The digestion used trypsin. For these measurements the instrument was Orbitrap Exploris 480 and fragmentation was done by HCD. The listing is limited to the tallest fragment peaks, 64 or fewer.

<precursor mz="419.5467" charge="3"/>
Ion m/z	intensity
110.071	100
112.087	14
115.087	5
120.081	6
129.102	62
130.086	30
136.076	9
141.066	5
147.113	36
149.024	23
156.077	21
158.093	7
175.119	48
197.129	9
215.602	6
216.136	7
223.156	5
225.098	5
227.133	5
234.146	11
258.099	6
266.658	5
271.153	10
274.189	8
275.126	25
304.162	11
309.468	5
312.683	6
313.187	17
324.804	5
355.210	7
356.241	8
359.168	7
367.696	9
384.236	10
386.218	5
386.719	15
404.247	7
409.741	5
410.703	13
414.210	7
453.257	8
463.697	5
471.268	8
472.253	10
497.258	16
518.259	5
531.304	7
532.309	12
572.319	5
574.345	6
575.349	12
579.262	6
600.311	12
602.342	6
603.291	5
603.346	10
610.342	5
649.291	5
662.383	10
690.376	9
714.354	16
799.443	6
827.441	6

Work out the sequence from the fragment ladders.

The neutral mass calculated from the precursor m/z 419.5467 and charge 3+ is 1255.618 Da.

b series (read from the N-terminus; start 1.007, a proton):
b2 271.153: +270.146 = tentatively N + R, order unknown
b3 384.236: +113.083 = L/I
b4 471.268: +87.032 = S
b5 600.311: +129.043 = E
b6 714.354: +114.043 = N
b7 827.441: +113.087 = L/I
What remains between the final b ion and the whole peptide (MH+, less water)? 411.17 = an unresolved gap

Together the steps give [gap 270.146]LSENL[gap 411.17], with each open stretch written as its mass. I and L are not distinguished.

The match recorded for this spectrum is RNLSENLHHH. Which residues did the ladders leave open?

RN weighs 270.144, for the gap of 270.146.
HHH weighs 411.177, for the gap of 411.17.
Whole peptide: calculated 1255.617 Da, measured 1255.618.

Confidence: 99%
Ions assigned:
m/z 110.071: H immonium
m/z 112.087: R-NH3 immonium
m/z 156.077: y1
m/z 215.602: y3++
m/z 227.133: b4-H2O++
m/z 271.153: b2
m/z 275.126: y2-H2O
m/z 356.241: a3
m/z 384.236: b3
m/z 453.257: b4-H2O
m/z 471.268: b4
m/z 572.319: a5
m/z 600.311: b5
m/z 714.354: b6
m/z 799.443: a7
m/z 827.441: b7